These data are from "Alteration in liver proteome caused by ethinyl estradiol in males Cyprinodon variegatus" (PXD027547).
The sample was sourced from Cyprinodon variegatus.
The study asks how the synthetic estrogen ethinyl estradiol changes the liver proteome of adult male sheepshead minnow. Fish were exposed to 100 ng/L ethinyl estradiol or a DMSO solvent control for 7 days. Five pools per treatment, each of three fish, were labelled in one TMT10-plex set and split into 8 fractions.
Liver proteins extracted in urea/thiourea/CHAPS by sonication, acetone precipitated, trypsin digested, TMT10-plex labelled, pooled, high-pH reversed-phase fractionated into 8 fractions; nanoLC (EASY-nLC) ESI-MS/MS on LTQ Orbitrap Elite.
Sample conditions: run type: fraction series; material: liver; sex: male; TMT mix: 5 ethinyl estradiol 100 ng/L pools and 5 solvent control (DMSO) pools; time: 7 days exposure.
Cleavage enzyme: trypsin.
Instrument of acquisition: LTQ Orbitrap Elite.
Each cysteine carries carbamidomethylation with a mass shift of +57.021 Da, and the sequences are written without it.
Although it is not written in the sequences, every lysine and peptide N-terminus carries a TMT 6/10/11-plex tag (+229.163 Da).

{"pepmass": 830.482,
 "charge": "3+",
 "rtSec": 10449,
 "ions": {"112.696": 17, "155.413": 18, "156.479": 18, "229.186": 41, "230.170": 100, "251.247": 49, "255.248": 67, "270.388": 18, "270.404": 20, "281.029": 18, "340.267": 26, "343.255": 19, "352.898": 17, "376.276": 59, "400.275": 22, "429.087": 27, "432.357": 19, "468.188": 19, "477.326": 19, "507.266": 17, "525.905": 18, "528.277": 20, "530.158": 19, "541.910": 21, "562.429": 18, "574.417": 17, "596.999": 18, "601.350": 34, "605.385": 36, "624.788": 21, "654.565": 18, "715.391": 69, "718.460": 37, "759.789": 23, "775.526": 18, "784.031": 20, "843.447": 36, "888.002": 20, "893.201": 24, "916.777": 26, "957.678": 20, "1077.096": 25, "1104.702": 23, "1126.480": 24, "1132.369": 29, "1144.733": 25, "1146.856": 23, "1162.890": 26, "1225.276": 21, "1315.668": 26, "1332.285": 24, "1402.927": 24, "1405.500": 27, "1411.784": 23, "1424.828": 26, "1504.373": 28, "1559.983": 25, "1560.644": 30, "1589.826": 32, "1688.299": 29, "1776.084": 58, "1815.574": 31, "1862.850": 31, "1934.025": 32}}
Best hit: AVSNNAGVDNFGLGLLLQTK, probability 0.80 / other, probability 0.20
Neutral mass: 2488.424 Da
Annotation:
230.170: cleaved tag
376.276: y1+
400.275: b2+
477.326: y2+
601.350: b4+
605.385: y3+
715.391: b5+
718.460: y4+
843.447: b7+
888.002: y15++